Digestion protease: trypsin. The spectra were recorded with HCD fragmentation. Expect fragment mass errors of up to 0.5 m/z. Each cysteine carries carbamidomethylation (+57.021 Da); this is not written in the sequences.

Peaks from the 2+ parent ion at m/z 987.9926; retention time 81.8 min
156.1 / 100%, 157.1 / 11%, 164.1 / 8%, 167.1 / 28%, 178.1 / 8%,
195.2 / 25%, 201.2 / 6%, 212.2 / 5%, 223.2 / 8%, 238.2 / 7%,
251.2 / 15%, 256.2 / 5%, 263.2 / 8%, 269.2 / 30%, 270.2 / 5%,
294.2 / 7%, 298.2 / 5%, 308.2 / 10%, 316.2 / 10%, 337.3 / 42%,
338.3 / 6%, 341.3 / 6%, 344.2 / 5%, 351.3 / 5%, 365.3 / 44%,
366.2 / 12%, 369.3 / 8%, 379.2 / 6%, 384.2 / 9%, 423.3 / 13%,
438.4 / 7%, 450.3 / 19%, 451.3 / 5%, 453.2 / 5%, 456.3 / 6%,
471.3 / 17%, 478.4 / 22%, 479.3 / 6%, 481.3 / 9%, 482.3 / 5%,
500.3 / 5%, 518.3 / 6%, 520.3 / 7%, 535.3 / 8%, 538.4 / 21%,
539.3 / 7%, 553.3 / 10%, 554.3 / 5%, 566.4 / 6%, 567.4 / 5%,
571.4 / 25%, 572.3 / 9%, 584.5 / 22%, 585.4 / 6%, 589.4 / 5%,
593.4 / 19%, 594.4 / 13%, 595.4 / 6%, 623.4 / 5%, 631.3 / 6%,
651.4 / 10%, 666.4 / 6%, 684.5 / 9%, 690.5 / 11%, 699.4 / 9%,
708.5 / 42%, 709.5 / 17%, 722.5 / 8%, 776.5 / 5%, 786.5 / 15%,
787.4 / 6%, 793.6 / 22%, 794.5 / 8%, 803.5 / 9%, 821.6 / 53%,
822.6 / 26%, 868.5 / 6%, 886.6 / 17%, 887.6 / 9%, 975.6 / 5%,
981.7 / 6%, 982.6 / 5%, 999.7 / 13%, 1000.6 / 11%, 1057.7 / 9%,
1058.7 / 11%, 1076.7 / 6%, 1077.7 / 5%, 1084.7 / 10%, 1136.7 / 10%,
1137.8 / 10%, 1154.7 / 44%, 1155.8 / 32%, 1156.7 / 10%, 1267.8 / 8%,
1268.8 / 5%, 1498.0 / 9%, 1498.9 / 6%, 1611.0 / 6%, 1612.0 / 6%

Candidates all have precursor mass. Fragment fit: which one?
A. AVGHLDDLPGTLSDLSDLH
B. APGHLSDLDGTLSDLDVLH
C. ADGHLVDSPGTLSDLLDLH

A, namely AVGHLDDLPGTLSDLSDLH.

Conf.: 0.99
Fragment ions: 156.1: y1 | 251.2: y2-H2O | 269.2: y2 | 337.3: a4 | 365.3: b4 | 384.2: y3 | 450.3: a5 | 453.2: y4-H2O | 471.3: y4 | 478.4: b5 | 479.3: b5 isotope | 566.4: y5-H2O | 584.5: y5 | 585.4: y5 isotope | 593.4: b6 | 690.5: b7-H2O | 699.4: y6 | 708.5: b7 | 709.5: b7 isotope | 786.5: y7 | 787.4: y7 isotope | 793.6: a8 | 803.5: b8-H2O | 821.6: b8 | 822.6: b8 isotope | 975.6: b10 | 1057.7: y10 | 1058.7: b11-H2O | 1076.7: b11 | 1077.7: b11 isotope | 1136.7: y11-H2O | 1154.7: y11 | 1155.8: y11 isotope | 1267.8: y12 | 1268.8: y12 isotope | 1611.0: y15 | 1612.0: y15 isotope